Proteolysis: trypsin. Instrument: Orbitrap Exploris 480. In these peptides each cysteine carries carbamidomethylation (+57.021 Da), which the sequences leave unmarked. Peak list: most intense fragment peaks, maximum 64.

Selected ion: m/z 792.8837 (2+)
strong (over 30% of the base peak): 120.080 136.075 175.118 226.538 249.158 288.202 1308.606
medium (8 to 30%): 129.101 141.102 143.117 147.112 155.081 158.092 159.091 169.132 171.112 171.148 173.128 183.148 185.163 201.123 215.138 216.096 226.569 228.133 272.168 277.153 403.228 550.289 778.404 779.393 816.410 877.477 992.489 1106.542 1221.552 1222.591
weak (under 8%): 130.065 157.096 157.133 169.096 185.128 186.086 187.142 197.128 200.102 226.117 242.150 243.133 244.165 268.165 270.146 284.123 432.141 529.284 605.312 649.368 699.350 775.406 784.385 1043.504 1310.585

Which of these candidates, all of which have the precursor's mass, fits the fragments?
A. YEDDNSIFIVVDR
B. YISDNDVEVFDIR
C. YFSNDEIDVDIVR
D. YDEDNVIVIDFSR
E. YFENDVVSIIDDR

Final answer: B, YISDNDVEVFDIR. How many b and y ions match? 1 for A, 12 for B, 1 for C, 1 for D and 1 for E.

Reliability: almost certain
Matched peaks: y1 175.118; y2 288.202; y3 403.228; y4 550.289; y5 649.368; y6 778.404; y7 877.477; y8 992.489; y9 1106.542; y10 1221.552; y11 1308.606; b2 277.153; y1-17 158.092; a2 249.158; int. IS-28 173.128; int. IS 201.123; F immonium 120.080; Y immonium 136.075